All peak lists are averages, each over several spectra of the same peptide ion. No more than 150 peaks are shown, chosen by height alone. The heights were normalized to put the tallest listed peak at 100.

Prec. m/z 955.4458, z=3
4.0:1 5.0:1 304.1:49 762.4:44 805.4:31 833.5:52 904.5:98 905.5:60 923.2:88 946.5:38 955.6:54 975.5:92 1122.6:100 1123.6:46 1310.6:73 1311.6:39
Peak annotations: y2 +ER = 304.1, y6 = 762.4, y7 +A = 833.5, y8 +A = 904.5, y9 +A = 975.5, y10 +F = 1122.6, y12 +ST = 1310.6, y23+++ = 805.4, p-H3PO4+++ = 923.2, y8 isotope = 905.5, y10 isotope = 1123.6, y12 isotope = 1311.6
Likeliest peptide: KRS[+79.9663]APTT[+79.9663]PIKDGAASTFAAALSEEER
ID confidence: 0.35
Other contenders: KRSAPT[+79.9663]T[+79.9663]PIKDGAASTFAAALSEEER (confidence 0.15); KRSAPTT[+79.9663]PIKDGAAS[+79.9663]TFAAALSEEER (confidence 0.10); KRS[+79.9663]APTTPIKDGAAS[+79.9663]TFAAALSEEER (confidence 0.10); other (confidence 0.30)
Same sequence; the site is what is uncertain.

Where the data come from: The sample under study is from Zea mays. Fragmented using HCD. The fragment scans are low resolution (about ±0.5 m/z).